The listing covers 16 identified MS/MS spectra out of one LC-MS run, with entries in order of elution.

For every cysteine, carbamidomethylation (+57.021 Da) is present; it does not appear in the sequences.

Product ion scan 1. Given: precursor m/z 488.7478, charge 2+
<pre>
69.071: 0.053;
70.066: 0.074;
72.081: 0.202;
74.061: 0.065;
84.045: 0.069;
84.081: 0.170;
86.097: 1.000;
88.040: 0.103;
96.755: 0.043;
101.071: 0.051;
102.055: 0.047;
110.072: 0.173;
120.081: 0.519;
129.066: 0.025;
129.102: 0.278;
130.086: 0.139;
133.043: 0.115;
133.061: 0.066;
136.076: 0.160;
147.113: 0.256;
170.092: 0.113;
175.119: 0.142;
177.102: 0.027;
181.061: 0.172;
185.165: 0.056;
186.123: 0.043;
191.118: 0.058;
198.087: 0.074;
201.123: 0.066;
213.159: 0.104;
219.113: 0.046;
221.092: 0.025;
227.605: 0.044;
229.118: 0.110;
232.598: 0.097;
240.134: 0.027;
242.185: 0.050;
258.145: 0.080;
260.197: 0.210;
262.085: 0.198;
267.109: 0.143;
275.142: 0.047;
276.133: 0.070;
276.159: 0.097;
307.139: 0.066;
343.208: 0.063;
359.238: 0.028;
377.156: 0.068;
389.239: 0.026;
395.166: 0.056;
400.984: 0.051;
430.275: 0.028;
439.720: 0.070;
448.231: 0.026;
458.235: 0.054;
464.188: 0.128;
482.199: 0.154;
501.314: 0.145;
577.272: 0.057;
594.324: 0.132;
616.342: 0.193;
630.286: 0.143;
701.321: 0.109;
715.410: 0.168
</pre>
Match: NM(ox)VDAAAIR (prob. 0.99)
Order taken from the database: N1-M2, A7-I8
What each peak is: 72.081 [Imm-V], 86.097 [Imm-L/I], 88.040 [Imm-D], 175.119 [y1], 198.087 [b2-CH4SO], 262.085 [b2], 359.238 [y3], 430.275 [y4], 501.314 [y5], 616.342 [y6], 715.410 [y7]

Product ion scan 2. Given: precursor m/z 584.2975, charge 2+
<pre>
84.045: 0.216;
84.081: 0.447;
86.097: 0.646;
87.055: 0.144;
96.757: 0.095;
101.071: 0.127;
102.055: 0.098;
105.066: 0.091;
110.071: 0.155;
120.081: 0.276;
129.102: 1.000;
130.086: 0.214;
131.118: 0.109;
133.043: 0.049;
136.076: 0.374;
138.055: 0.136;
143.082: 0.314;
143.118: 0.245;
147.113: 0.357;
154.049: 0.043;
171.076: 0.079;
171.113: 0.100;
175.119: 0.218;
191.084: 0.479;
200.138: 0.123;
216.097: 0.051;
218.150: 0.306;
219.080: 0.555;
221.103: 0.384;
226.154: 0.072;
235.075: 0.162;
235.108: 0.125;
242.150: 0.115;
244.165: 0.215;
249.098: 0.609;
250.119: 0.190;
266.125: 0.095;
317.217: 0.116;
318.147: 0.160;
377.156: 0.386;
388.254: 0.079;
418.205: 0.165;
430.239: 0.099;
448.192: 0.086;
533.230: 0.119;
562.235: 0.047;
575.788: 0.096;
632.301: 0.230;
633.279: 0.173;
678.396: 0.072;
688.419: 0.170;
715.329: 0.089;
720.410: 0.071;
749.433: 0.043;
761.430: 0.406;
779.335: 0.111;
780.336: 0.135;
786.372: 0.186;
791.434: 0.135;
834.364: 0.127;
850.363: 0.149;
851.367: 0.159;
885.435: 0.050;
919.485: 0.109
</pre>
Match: (pyro)-QHQANAFAVAK (prob. 0.99)
Order taken from the database: Q1-H2
What each peak is: 84.045 [a1], 84.081 [Imm-K-NH3], 87.055 [Imm-N], 101.071 [Imm-Q], 110.071 [Imm-H], 120.081 [Imm-F], 129.102 [y1-H2O], 130.086 [y1-NH3], 147.113 [y1], 200.138 [y2-H2O], 218.150 [y2], 221.103 [a2], 242.150 [internal AVA], 249.098 [b2], 317.217 [y3], 377.156 [b3], 388.254 [y4], 448.192 [b4], 562.235 [b5], 575.788 [precursor-NH3++], 633.279 [b6], 720.410 [y7], 780.336 [b7], 791.434 [y8], 834.364 [b8-NH3], 851.367 [b8], 919.485 [y9]
Probable co-eluting peptide: SMVAM(ox)VDQDR (2+), giving 175.119 [y1], 219.080 [b2], 318.147 [b3], 418.205 [y3], 533.230 [y4], 632.301 [y5], 779.335 [y6], 850.363 [y7]

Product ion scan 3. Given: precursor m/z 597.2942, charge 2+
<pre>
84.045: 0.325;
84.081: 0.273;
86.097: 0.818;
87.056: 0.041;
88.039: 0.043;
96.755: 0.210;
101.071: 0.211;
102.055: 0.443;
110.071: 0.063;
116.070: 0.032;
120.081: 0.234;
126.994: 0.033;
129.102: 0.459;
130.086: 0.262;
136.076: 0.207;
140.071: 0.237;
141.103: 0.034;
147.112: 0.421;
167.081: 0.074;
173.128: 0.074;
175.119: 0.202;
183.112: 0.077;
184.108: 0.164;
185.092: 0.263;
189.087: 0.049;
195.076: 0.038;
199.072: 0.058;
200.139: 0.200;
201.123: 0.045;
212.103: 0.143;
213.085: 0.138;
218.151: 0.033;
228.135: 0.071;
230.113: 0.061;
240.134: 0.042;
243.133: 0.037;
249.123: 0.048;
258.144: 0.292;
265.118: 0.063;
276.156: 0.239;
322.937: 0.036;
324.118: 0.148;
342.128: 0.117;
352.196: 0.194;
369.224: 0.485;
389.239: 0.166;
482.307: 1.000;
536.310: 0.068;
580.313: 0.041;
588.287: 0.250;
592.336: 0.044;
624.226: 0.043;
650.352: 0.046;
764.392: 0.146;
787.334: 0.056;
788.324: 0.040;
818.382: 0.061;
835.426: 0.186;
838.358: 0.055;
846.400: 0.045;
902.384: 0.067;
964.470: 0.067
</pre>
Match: QTEANNFLEK (prob. 0.99)
Order taken from the database: Q1-T2
What each peak is: 84.045 [Imm-E-H2O], 84.081 [Imm-K-NH3], 86.097 [Imm-L/I], 87.056 [Imm-N], 101.071 [a1], 102.055 [Imm-E], 120.081 [Imm-F], 129.102 [y1-H2O], 130.086 [y1-NH3], 147.112 [y1], 212.103 [b2-H2O], 213.085 [b2-NH3], 230.113 [b2], 258.144 [y2-H2O], 276.156 [y2], 342.128 [b3-NH3], 389.239 [y3], 536.310 [y4], 588.287 [precursor-H2O++], 650.352 [y5], 764.392 [y6], 787.334 [b7-H2O], 788.324 [b7-NH3], 835.426 [y7], 964.470 [y8]

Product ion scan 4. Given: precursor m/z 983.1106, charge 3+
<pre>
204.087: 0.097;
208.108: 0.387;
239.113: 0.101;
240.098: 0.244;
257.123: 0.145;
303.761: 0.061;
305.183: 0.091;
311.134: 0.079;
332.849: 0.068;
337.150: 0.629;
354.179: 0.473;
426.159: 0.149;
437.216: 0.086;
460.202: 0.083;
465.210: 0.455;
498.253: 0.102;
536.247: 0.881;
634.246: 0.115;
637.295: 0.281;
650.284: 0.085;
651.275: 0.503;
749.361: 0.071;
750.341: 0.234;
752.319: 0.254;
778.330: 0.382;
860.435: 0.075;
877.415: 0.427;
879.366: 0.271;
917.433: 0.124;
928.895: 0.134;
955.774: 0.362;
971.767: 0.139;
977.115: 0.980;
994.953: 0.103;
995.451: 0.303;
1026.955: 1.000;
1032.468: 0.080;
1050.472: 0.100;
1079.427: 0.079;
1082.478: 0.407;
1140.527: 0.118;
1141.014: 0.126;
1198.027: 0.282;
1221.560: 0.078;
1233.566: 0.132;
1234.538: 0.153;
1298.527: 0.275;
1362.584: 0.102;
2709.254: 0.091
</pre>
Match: QPQQADVQPVVSDEKSDQTDDANM(ox)SAK (prob. 0.90)
Order taken from the database: Q1-Q3, V7-Q8, P9-V10, S12-D13, E14-K15, S16-D20, A22-M24, S25-K27
What each peak is: 208.108 [b2-H2O], 257.123 [internal QQ], 305.183 [y3], 337.150 [b3-NH3], 354.179 [b3], 460.202 [internal SDEK], 465.210 [b4-NH3], 498.253 [internal PVVSD], 536.247 [b5-NH3], 637.295 [y6], 650.284 [b6-H2O], 651.275 [b6-NH3], 749.361 [b7-H2O], 750.341 [b7-NH3], 752.319 [y7], 778.330 [y14++], 877.415 [b8-H2O], 879.366 [y16++], 917.433 [b17-H2O++], 928.895 [y17++], 977.115 [precursor-H2O+++], 994.953 [y19-CH4SO++], 1026.955 [y19++], 1032.468 [b19-NH3++], 1079.427 [y10-NH3], 1082.478 [y20-NH3++], 1140.527 [y21++], 1198.027 [y22++], 1233.566 [y23++], 1298.527 [y12]

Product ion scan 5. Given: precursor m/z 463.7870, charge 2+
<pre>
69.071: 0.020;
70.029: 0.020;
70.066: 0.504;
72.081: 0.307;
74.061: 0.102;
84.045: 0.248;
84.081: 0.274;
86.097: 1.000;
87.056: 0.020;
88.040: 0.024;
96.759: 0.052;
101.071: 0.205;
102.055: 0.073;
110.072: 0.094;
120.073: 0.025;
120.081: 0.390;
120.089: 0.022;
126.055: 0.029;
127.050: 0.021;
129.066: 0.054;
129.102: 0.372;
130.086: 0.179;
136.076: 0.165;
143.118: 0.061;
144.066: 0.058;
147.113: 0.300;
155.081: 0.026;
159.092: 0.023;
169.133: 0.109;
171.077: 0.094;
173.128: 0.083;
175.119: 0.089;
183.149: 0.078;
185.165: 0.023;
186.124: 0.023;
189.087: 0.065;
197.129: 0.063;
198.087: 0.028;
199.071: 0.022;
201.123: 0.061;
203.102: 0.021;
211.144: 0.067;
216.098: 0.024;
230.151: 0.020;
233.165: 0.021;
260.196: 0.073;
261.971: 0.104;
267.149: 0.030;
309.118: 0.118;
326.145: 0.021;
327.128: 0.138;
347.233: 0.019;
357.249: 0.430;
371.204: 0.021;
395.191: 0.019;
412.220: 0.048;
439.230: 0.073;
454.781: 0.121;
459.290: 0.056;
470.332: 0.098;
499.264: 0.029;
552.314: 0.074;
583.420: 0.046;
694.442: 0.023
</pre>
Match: QSQIIPLK (prob. 0.99)
Order taken from the database: Q1-S2
What each peak is: 70.066 [Imm-P], 84.045 [Imm-Q-NH3], 84.081 [Imm-K-NH3], 86.097 [Imm-L/I], 101.071 [a1], 129.102 [y1-H2O], 130.086 [y1-NH3], 147.113 [y1], 183.149 [internal IP-CO], 198.087 [b2-H2O], 199.071 [b2-NH3], 211.144 [internal IP], 216.098 [b2], 260.196 [y2], 326.145 [b3-H2O], 327.128 [b3-NH3], 357.249 [y3], 439.230 [b4-H2O], 454.781 [precursor-H2O++], 470.332 [y4], 552.314 [b5-H2O], 583.420 [y5], 694.442 [y6-NH3]

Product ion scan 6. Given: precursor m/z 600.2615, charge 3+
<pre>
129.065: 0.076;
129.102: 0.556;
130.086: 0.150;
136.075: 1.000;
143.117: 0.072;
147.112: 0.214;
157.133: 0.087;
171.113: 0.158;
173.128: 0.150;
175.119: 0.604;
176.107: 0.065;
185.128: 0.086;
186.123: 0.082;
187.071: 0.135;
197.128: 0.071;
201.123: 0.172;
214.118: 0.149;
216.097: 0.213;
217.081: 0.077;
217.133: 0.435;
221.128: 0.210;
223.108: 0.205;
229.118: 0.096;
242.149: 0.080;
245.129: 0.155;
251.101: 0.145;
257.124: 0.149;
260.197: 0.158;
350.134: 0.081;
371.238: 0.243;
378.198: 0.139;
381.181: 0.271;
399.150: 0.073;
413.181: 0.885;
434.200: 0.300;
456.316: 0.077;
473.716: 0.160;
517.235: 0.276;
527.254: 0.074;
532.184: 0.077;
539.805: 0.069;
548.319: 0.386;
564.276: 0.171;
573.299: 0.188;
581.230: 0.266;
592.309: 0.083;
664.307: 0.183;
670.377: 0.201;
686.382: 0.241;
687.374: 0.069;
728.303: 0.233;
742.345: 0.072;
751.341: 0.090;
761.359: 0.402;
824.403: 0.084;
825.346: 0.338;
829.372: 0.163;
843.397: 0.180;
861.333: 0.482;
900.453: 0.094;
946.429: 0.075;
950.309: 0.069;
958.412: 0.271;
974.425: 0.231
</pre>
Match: SEETHGYGIPFM(ox)GSDR (prob. 0.90)
Order taken from the database: S1-E2, E3-G8, G13-D15
What each peak is: 136.075 [Imm-Y], 175.119 [y1], 217.081 [b2], 381.181 [y7-CH4SO++], 413.181 [y7++], 434.200 [y4], 517.235 [y5-CH4SO], 581.230 [y5], 664.307 [y6-CH4SO], 728.303 [y6], 761.359 [y7-CH4SO], 825.346 [y7], 861.333 [b8], 946.429 [a9], 974.425 [b9]

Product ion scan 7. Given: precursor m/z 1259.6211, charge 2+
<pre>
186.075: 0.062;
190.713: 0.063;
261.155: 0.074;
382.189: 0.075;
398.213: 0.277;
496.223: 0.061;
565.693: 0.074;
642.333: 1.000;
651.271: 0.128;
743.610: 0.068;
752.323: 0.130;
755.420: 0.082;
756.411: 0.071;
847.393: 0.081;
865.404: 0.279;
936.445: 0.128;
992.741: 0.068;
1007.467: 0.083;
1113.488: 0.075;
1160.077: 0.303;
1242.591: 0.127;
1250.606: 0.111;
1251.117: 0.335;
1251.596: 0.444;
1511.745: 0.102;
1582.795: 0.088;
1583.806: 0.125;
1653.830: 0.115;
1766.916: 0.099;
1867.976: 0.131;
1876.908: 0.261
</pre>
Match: AEPSEHTIAANQEVANTLPFHNK (prob. 0.90)
Order taken from the database: A1-H6, N11-T17, P19-F20, N22-K23
What each peak is: 261.155 [y2], 382.189 [internal PFH], 398.213 [y3], 642.333 [y5], 651.271 [b6], 752.323 [b7], 755.420 [y6], 847.393 [b8-H2O], 865.404 [b8], 936.445 [b9], 1007.467 [b10], 1250.606 [precursor-H2O++], 1251.117 [precursor-NH3++], 1511.745 [y13], 1582.795 [y14], 1583.806 [y14 M+1], 1653.830 [y15], 1766.916 [y16], 1867.976 [y17], 1876.908 [b18]

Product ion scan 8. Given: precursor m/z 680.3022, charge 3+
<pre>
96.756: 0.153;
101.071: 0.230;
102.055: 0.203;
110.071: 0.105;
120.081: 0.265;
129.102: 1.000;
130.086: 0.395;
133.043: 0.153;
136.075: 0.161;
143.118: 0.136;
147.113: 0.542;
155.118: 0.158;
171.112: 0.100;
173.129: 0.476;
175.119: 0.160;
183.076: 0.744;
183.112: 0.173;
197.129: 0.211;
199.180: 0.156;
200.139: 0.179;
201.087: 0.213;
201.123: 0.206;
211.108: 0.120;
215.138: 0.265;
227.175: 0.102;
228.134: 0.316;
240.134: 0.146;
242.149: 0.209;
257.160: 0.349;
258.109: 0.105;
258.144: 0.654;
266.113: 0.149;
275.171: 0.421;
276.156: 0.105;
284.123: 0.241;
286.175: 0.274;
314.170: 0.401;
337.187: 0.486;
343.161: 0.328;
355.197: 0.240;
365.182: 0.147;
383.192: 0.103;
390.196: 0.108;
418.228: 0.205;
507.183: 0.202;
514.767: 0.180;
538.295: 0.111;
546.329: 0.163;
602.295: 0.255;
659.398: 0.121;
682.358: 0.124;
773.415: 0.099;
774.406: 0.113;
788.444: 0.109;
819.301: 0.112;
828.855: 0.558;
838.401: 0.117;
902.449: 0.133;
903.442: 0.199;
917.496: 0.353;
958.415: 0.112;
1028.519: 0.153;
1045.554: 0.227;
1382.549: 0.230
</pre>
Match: (pyro)-QATVGDCNTDRPGFFDQK (prob. 0.90)
Order taken from the database: Q1-A2, G5-R11, P12-F15
What each peak is: 101.071 [Imm-Q], 120.081 [Imm-F], 129.102 [y1-H2O], 130.086 [y1-NH3], 133.043 [Imm-C(cam)], 147.113 [y1], 183.076 [b2], 257.160 [y2-H2O], 258.144 [y2-NH3], 266.113 [b3-H2O], 275.171 [y2], 284.123 [b3], 355.197 [a4], 365.182 [b4-H2O], 383.192 [b4], 390.196 [y3], 828.855 [y14++], 838.401 [y7]

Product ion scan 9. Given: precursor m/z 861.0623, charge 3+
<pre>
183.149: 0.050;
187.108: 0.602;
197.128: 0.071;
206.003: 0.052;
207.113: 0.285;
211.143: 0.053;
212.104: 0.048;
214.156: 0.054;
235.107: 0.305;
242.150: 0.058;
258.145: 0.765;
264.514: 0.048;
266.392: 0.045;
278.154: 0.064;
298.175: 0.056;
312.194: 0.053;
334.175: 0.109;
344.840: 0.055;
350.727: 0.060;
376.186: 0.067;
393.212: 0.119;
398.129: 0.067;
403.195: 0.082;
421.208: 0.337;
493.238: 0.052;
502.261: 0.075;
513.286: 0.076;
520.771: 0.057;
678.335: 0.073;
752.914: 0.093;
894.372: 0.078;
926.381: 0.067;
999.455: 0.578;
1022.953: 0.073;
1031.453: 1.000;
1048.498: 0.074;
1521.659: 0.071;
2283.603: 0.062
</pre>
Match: SVAYVPISGWHGDNM(ox)IEESTNMK (prob. 0.85)
Order taken from the database: S1-V2, P6-I7, S8-S19, T20-N21, M22-K23
What each peak is: 183.149 [internal PI-CO], 187.108 [b2], 197.128 [internal VP], 207.113 [internal AY-CO], 211.143 [internal PI], 235.107 [internal AY], 258.145 [b3], 278.154 [y2], 298.175 [internal PIS], 334.175 [internal VAY], 393.212 [a4], 403.195 [b4-H2O], 421.208 [b4], 493.238 [y4], 502.261 [b5-H2O], 678.335 [internal PISGWH], 926.381 [y16++], 999.455 [y18-CH4SO++], 1022.953 [y18-NH3++], 1031.453 [y18++]

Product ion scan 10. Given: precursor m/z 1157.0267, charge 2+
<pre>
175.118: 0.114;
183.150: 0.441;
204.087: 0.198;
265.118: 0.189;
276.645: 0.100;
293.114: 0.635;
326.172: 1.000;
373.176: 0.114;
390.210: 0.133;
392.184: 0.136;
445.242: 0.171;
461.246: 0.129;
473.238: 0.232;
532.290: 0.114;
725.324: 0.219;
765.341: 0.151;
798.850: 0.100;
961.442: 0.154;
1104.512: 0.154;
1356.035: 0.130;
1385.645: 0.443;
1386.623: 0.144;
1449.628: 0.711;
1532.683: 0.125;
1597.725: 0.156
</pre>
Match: YEVPIDFPTM(ox)NTNDQAATNR (prob. 0.90)
Order taken from the database: Y1-E2, P4-D6, P8-M10, N11-Q15, T18-N19
What each peak is: 175.118 [y1], 265.118 [a2], 293.114 [b2], 326.172 [internal EVP], 373.176 [y3-NH3], 390.210 [y3], 392.184 [b3], 461.246 [y4], 473.238 [internal PIDF], 532.290 [y5], 725.324 [y13++], 798.850 [y14++], 961.442 [y17++], 1104.512 [y10], 1385.645 [y13-CH4SO], 1449.628 [y13]

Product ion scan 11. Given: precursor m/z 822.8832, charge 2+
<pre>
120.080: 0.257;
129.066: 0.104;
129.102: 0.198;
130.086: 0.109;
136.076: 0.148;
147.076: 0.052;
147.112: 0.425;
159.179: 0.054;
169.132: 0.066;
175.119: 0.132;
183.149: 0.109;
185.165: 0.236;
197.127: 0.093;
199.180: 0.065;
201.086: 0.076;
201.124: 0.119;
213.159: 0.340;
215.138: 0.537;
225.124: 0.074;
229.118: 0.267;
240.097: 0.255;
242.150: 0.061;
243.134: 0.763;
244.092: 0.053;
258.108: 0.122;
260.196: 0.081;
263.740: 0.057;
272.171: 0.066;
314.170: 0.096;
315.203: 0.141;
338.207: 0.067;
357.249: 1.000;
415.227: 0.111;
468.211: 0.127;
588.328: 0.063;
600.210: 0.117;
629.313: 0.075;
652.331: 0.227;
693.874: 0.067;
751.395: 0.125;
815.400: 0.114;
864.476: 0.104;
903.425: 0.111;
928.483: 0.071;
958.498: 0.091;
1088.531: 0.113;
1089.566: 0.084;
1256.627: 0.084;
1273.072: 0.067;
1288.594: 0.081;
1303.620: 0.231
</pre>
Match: EQMNDVLYALSSM(ox)K (prob. 0.99)
Order taken from the database: E1-Q2, N4-V6, A9-L10, S11-M13
What each peak is: 129.102 [y1-H2O], 130.086 [y1-NH3], 136.076 [Imm-Y], 147.112 [y1], 240.097 [b2-H2O], 258.108 [b2], 468.211 [y4], 600.210 [b5-H2O], 652.331 [y6], 751.395 [y7-CH4SO], 815.400 [y7], 864.476 [y8-CH4SO], 928.483 [y8], 1256.627 [y11]

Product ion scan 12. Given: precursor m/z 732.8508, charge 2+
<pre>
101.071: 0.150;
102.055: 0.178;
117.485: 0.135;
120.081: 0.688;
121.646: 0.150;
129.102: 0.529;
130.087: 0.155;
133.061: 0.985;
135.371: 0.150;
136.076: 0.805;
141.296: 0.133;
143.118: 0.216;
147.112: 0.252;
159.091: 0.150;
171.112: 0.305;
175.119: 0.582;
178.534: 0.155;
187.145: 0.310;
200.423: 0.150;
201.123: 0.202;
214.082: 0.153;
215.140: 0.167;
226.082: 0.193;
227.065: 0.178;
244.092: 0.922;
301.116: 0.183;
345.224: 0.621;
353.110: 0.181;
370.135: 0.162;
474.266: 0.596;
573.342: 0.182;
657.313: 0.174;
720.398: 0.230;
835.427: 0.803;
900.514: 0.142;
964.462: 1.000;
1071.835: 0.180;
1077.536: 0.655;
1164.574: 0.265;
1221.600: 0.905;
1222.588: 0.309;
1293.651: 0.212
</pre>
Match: DQGSLEDFVEGLR (prob. 0.99)
Order taken from the database: D1-Q2, S4-L5, G11-L12
What each peak is: 101.071 [Imm-Q], 102.055 [Imm-E], 120.081 [Imm-F], 143.118 [internal GL-CO], 171.112 [internal GL], 175.119 [y1], 201.123 [internal SL], 226.082 [b2-H2O], 227.065 [b2-NH3], 244.092 [b2], 301.116 [b3], 345.224 [y3], 370.135 [b4-H2O], 474.266 [y4], 573.342 [y5], 720.398 [y6], 835.427 [y7], 964.462 [y8], 1164.574 [y10], 1221.600 [y11]

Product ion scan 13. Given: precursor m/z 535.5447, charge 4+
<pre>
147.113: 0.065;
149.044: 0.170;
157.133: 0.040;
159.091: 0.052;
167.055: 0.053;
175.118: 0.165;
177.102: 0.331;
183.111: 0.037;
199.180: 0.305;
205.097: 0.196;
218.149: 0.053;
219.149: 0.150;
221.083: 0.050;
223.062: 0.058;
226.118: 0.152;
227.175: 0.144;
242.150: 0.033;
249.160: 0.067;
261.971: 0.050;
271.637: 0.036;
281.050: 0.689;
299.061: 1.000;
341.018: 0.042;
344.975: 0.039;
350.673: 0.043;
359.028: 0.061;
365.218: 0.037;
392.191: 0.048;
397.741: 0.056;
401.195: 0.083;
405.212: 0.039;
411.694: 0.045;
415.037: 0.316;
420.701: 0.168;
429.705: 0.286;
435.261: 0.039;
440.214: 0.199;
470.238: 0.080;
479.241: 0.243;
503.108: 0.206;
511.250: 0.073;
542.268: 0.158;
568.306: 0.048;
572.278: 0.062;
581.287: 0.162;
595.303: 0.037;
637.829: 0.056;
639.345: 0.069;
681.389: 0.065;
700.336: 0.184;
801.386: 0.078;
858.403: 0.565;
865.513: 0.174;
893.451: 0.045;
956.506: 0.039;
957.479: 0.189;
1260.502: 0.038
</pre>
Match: ILKPQVDAIGFVGTGTHTER (prob. 0.99)
Order taken from the database: K3-D7, G10-F11, G15-T16, T18-E19
What each peak is: 175.118 [y1], 177.102 [internal GF-CO], 199.180 [a2], 205.097 [internal GF], 218.149 [b4-NH3++], 226.118 [internal PQ], 227.175 [b2], 242.150 [internal AIG], 271.637 [y4++], 350.673 [y6++], 392.191 [y7-H2O++], 397.741 [b7++], 401.195 [y7++], 405.212 [y3], 420.701 [y8-H2O++], 429.705 [y8++], 440.214 [internal PQVD], 470.238 [y9-H2O++], 479.241 [y9++], 511.250 [internal PQVDA], 542.268 [y4], 572.278 [y11-H2O++], 581.287 [y11++], 637.829 [y12++], 700.336 [y6], 801.386 [y7], 858.403 [y8], 865.513 [b8], 957.479 [y9]

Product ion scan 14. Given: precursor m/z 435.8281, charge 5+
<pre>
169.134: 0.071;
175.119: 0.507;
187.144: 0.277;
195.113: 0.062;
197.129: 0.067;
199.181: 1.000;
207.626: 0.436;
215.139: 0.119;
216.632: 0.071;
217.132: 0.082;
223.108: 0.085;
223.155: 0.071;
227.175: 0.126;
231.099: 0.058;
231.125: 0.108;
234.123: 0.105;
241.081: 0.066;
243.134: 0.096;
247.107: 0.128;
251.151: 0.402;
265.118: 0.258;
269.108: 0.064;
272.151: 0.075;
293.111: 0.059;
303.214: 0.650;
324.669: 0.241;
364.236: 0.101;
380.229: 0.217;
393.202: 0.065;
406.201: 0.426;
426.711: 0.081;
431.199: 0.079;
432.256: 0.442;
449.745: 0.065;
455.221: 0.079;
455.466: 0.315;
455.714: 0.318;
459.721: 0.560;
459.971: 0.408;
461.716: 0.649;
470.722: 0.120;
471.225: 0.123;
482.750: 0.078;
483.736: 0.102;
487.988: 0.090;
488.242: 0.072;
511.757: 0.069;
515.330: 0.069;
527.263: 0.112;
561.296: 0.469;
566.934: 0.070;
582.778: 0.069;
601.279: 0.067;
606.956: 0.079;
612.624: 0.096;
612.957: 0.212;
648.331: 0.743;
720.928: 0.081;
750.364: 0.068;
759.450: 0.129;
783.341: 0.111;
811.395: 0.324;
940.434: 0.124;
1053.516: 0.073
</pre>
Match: IILHMKEEQIEYSEEKR (prob. 0.99)
Order taken from the database: M5-Q9
What each peak is: 175.119 [y1], 199.181 [a2], 207.626 [y3-H2O++], 215.139 [internal IE-CO], 216.632 [y3++], 223.155 [internal LH-CO], 227.175 [b2], 243.134 [internal IE], 251.151 [internal LH], 265.118 [internal EY-CO], 269.108 [internal HM], 272.151 [y4-H2O++], 293.111 [internal EY], 303.214 [y2], 324.669 [y5++], 364.236 [internal ILH], 406.201 [y6++], 432.256 [y3], 461.716 [y7-H2O++], 470.722 [y7++], 471.225 [y7++ M+1], 527.263 [y8++], 561.296 [y4], 566.934 [y13+++], 582.778 [y9-NH3++], 612.624 [y14+++], 648.331 [y5], 811.395 [y6], 940.434 [y7], 1053.516 [y8]

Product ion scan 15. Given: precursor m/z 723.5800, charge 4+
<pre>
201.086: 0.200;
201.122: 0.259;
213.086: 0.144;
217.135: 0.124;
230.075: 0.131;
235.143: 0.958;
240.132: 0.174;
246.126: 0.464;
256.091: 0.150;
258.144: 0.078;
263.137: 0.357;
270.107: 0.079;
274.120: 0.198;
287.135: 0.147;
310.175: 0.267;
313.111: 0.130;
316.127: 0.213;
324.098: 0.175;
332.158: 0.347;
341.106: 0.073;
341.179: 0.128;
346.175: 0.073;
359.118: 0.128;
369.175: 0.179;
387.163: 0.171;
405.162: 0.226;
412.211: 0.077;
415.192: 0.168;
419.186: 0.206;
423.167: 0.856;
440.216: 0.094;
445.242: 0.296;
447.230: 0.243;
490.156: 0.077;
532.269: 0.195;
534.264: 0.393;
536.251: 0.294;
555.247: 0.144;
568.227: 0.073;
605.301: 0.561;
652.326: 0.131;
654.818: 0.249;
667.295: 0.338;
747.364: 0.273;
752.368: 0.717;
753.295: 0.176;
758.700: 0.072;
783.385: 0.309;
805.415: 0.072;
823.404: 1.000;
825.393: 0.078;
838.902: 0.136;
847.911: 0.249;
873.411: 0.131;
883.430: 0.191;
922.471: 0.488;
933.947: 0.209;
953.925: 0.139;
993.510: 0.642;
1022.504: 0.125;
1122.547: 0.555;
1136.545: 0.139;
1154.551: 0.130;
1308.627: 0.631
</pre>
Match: VYCLMGDGETAEGSIWEAVAFASHYK (prob. 0.99)
Order taken from the database: V1-Y2, G6-E9, G13-I15, Y25-K26
What each peak is: 201.086 [internal AE], 201.122 [internal SI], 230.075 [internal GDG], 235.143 [a2], 240.132 [internal GSI-H2O], 246.126 [internal CL-CO], 258.144 [internal GSI], 263.137 [b2], 274.120 [internal CL], 310.175 [y2], 316.127 [internal WE], 324.098 [internal YC], 359.118 [internal GDGE], 387.163 [internal WEA], 405.162 [internal CLM], 423.167 [b3], 447.230 [y3], 534.264 [y4], 536.251 [b4], 605.301 [y5], 654.818 [y11++], 667.295 [b5], 752.368 [y6], 783.385 [y14++], 823.404 [y7], 838.902 [y15-H2O++], 847.911 [y15++], 883.430 [y16++], 922.471 [y8], 933.947 [y17++], 993.510 [y9], 1122.547 [y10], 1308.627 [y11]

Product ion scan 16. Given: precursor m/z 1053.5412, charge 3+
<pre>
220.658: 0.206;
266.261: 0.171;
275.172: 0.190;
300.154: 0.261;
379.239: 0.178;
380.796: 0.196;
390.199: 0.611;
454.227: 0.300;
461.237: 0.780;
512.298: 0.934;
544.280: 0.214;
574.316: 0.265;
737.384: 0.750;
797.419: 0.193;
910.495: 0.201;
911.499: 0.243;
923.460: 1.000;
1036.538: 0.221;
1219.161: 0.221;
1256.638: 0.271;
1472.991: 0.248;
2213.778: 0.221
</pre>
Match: LPNELVMLIADAVLGSDDQQIWYIADQK (prob. 0.90)
Order taken from the database: L1-E4, L5-M7, I9-Q20, Q27-K28
What each peak is: 275.172 [y2], 300.154 [internal IAD], 390.199 [y3], 454.227 [b4], 461.237 [y4], 574.316 [y5], 737.384 [y6], 797.419 [b7], 910.495 [b8], 923.460 [y7], 1036.538 [y8]

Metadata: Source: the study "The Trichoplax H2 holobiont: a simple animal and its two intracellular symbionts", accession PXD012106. Material from Trichoplax sp. H2 was analysed. Metaproteomics of whole Trichoplax H2 animals hosting two intracellular bacterial symbionts. Pooled samples of 10 or 30 individuals were analysed to characterise symbiont physiology. No experimental contrast between conditions is designed. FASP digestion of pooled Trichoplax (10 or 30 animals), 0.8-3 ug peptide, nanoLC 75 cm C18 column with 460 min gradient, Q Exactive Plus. Sample conditions: material: whole animals. The digestion used trypsin. Frag. method: HCD.